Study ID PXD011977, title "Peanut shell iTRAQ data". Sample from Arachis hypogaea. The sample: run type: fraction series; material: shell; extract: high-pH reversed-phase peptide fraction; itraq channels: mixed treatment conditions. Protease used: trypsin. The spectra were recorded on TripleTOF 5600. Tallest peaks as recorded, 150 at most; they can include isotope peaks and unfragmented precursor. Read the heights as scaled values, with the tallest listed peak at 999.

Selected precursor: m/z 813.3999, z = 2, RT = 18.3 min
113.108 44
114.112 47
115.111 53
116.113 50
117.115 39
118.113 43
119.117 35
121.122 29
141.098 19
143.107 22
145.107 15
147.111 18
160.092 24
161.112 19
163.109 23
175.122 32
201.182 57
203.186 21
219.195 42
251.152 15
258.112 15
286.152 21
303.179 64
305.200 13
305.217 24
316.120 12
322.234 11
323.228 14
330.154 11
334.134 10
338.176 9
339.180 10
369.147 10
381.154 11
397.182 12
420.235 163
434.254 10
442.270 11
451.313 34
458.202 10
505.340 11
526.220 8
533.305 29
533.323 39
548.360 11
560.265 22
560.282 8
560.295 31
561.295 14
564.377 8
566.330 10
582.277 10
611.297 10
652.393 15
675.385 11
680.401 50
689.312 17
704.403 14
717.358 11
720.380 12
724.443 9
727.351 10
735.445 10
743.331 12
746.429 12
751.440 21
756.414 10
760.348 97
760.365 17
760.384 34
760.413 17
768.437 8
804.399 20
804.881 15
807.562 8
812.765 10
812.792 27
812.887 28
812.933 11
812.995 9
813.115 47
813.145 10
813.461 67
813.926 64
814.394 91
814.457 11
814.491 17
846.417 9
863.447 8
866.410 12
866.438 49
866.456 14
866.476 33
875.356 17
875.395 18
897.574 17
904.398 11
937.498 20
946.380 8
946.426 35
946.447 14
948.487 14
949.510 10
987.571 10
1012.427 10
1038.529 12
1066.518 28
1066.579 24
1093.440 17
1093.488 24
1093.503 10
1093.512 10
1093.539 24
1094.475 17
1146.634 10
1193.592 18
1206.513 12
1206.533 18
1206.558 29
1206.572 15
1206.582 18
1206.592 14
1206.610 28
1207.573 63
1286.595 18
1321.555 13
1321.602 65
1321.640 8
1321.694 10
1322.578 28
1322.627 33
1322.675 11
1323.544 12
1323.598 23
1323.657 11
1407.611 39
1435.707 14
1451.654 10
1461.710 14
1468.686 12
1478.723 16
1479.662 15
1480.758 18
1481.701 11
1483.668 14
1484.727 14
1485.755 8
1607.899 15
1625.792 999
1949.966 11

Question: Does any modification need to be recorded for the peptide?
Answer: Yes (an iTRAQ 8-plex tag on the N-terminus).

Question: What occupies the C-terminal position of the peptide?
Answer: The residue is arginine (R).

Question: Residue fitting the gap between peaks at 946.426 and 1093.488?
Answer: For a gap of 147.062, the match is phenylalanine (F), with residue mass 147.068.

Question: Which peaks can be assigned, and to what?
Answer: tag reporter (113.108), tag reporter (114.112), tag reporter (115.111), tag reporter (116.113), tag reporter (117.115), tag reporter (118.113), tag reporter (119.117), tag reporter (121.122), y1 (175.122), y2-NH3 (286.152), y2 (303.179), b1 (420.235), a2 (505.340), b2 (533.323), y4 (560.282), a3 (652.393), b3 (680.401), y5 (689.312), y6-NH3 (743.331), b4 (751.440), y6 (760.365), parent-H2O²⁺ (804.399), parent-NH3²⁺ (804.881), b5 (866.456), y7 (875.395), b6 (937.498), y8 (946.426), b7 (1066.518), y9 (1093.488), y10 (1206.572), b9 (1323.657)

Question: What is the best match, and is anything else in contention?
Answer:
1. [iTRAQ8plex]-DLFADAEQEQR - 99%

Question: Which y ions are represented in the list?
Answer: y1, y2, y4, y5, y6, y7, y8, y9 and y10.